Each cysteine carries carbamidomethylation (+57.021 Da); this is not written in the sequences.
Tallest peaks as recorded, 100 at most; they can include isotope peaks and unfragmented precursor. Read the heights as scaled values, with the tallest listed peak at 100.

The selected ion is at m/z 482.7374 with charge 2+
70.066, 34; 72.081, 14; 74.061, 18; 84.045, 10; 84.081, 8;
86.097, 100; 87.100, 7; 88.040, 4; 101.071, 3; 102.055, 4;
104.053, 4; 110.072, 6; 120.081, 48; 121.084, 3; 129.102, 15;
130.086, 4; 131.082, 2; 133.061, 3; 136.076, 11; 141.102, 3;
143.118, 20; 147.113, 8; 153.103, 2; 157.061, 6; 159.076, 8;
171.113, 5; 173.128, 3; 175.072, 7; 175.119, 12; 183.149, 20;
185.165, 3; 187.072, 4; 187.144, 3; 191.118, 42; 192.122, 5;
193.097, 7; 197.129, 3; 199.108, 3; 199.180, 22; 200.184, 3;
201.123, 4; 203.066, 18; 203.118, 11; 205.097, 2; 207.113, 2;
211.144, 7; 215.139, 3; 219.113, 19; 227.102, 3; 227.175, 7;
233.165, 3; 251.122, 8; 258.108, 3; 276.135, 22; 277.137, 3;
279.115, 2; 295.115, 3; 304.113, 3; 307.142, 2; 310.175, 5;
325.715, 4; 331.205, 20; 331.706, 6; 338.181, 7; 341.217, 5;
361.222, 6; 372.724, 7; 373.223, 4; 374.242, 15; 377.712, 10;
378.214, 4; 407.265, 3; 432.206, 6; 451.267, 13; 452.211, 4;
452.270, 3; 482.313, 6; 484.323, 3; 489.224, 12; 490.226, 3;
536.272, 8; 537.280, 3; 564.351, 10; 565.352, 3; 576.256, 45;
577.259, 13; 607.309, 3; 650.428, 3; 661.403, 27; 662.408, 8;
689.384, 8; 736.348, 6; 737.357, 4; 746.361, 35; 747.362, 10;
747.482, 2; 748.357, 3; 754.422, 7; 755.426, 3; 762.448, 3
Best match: AFGISGPCR, very high
Chemical formula: C41H65N13O12S | Calculated mass: 963.4596 Da | Mass error: +0.6 ppm | Source protein: Ribosomal protein S20 (GL50803_006022, A8B4G0) | Observed mass: 963.460 Da
What each peak is: {"70.066": "imm P", "86.097": "imm L/I", "87.100": "imm L/I isotope", "120.081": "imm F", "121.084": "imm F isotope", "143.118": "int GI-CO", "171.113": "int GI", "173.128": "int IS-CO", "175.119": "y1+", "191.118": "a2+", "192.122": "a2+ isotope", "201.123": "int IS", "205.097": "int FG", "219.113": "b2+", "276.135": "b3+", "277.137": "b3+ isotope", "432.206": "y3+", "489.224": "y4+", "490.226": "y4+ isotope", "576.256": "y5+", "577.259": "y5+ isotope", "746.361": "y7+", "747.362": "y7+ isotope"}

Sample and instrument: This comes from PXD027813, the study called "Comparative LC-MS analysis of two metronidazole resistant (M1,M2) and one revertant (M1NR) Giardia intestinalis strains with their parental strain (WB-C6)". The sample comes from Giardia lamblia ATCC 50803. Recorded for this sample: material: trophozoite cells; medium: TYI-S-33; strain: WB-C6; genotype: parental, metronidazole sensitive. Enzymatic digestion was performed using trypsin. Run on Q Exactive Plus, fragmented with HCD.